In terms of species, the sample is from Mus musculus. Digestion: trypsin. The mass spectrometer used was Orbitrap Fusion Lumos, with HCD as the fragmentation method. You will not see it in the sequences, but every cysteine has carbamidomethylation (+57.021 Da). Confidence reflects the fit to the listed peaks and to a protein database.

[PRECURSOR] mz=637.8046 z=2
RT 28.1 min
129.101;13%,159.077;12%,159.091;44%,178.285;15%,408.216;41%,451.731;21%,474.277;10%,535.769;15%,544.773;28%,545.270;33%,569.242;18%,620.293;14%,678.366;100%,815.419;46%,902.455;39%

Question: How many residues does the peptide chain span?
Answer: Number of residues: 10.

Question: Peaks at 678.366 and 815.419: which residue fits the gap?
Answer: The difference is 137.053, which corresponds to histidine (H), residue mass 137.059.

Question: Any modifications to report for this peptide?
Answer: Yes. Modification list: a diglycine remnant of ubiquitin on K8.

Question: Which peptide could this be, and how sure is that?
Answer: GEWSHGFK[GG]GR - secure

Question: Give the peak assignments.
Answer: {"y5": 678.366, "y6": 815.419, "imm. W": 159.091, "y6++": 408.216, "y7": 902.455, "y8++ 13C": 545.270, "y8++": 544.773, "y7++": 451.731, "y8-H2O++": 535.769, "a2": 159.077, "y3": 474.277}